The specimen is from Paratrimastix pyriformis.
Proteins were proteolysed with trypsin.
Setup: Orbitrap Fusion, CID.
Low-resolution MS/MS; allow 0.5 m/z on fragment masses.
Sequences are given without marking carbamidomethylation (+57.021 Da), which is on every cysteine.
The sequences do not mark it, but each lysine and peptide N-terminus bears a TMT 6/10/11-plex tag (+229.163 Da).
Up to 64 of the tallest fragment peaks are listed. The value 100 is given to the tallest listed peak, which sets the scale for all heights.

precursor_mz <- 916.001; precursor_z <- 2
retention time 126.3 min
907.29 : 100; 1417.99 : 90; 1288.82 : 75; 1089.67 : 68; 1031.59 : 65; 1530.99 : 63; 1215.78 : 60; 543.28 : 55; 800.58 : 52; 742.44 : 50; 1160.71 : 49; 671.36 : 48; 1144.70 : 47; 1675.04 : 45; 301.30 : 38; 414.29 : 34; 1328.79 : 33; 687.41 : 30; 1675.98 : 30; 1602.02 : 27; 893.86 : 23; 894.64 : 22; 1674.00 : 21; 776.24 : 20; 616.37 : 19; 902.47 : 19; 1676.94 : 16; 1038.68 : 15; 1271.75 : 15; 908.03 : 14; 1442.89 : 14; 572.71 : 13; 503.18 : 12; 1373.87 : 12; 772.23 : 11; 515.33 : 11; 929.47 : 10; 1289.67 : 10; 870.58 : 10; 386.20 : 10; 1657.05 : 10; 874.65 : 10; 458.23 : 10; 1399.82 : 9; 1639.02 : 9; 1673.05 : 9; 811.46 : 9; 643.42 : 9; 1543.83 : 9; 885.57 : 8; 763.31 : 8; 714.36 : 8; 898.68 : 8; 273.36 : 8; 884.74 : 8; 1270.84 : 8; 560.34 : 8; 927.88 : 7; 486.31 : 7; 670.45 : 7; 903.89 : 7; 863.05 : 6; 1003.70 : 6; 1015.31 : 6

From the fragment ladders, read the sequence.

Precursor m/z = 916.001, charge = 2+, neutral mass = 1829.987 Da.

y series, C-terminal residue first, counted from water plus a proton (19.018):
y? 503.18: +484.16 = a gap of unknown composition
y? 616.37: +113.19 = L/I
y? 687.41: +71.04 = A
y? 800.58: +113.17 = L/I
y? 929.47: +128.89 = E
y? 1089.67: +160.20 = C(+57.02)
y? 1160.71: +71.04 = A
y? 1288.82: +128.11 = Q
y? 1417.99: +129.17 = E
y? 1530.99: +113.00 = L/I
Going from the last y ion to the whole peptide (MH+): 300.00 = A with the terminal +229.16

b ions in order from the N-terminus, measured from a proton (1.007):
b1 301.30: +300.29 = A with the terminal +229.16
b2 414.29: +112.99 = L/I
b3 543.28: +128.99 = E
b4 671.36: +128.08 = Q
b5 742.44: +71.08 = A
b6 902.47: +160.03 = C(+57.02)
b7 1031.59: +129.12 = E
b8 1144.70: +113.11 = L/I
b9 1215.78: +71.08 = A
b10 1328.79: +113.01 = L/I
b11 1442.89: +114.10 = N
b12 1543.83: +100.94 = T
b13 1657.05: +113.22 = L/I
What is left from the last b ion to MH+ less water: 155.93 = R

The spectrum matches AIEQACELALNTLR, whose calculated mass is 1829.987 Da. These steps cannot tell L from I.

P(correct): 0.99
Assignments:
273.36: a1
301.30: b1
386.20: a2
414.29: b2
486.31: y4-NH3
503.18: y4
515.33: a3
543.28: b3
616.37: y5
643.42: a4
670.45: y6-NH3
671.36: b4
687.41: y6
742.44: b5
800.58: y7
874.65: a6
885.57: b6-NH3
902.47: b6
907.29: precursor-H2O 2+
929.47: y8
1003.70: a7
1031.59: b7
1089.67: y9
1144.70: b8
1160.71: y10
1215.78: b9
1271.75: y11-NH3
1288.82: y11
1289.67: y11 iso1
1328.79: b10
1399.82: y12-H2O
1417.99: y12
1442.89: b11
1530.99: y13
1543.83: b12
1639.02: b13-H2O
1657.05: b13